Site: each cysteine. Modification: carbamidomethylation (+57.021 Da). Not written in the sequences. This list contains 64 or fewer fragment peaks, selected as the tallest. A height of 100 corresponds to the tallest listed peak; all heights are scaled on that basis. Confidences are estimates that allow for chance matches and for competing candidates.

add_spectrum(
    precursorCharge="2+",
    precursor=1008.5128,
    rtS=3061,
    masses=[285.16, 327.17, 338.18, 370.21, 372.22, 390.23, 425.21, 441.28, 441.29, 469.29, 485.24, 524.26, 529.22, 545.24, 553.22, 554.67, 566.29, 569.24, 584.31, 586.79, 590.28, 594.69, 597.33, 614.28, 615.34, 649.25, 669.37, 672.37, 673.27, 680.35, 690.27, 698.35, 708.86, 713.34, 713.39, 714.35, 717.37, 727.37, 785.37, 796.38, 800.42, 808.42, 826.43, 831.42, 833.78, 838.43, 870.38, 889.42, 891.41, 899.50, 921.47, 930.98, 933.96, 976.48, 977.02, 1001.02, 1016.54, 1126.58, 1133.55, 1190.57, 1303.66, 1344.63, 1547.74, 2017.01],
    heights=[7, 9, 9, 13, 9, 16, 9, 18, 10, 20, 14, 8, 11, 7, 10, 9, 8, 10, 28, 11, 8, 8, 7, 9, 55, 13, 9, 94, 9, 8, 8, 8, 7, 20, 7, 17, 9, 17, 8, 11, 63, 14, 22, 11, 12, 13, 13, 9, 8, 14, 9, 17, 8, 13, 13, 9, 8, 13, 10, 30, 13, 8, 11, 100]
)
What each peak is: b5-H2O (338.18), y4-H2O (372.22), y4 (390.23), b7-H2O (566.29), b7 (584.31), y12-H2O++ (586.79), y6-H2O (597.33), y6 (615.34), y7 (672.37), b8 (713.34), y8 (800.42), b9-H2O (808.42), b9 (826.43), y9 (899.50), y19-H2O++ (921.47), y12-CH4SO (1126.58), y11 (1133.55), y12 (1190.57), y13 (1303.66), b14 (1344.63), y15 (1547.74)
Suggested sequence: GVGAALDELGSM(ox)VQGPQGSVK (99%)
Modified residues: oxidation on M12
Calculated monoisotopic mass: 2014.9994 Da
Mass error: +5.8 ppm
Share of listed intensity explained: 46%
Backbone bonds with an ion: 10 of 20
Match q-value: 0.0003
Protein match: Mitochondrial NADH:ubiquinone oxidoreductase 32 kDa subunit (Gclp1, Q6S7R7)
Location: 38-58
Species: Chlamydomonas reinhardtii
Observed mass: 2015.011 Da

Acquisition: Source species: Chlamydomonas reinhardtii. The sample: material: purified mitochondria; extract: immunoprecipitation eluate. The peptides come from proteins digested with trypsin. MS instrument: Q Exactive.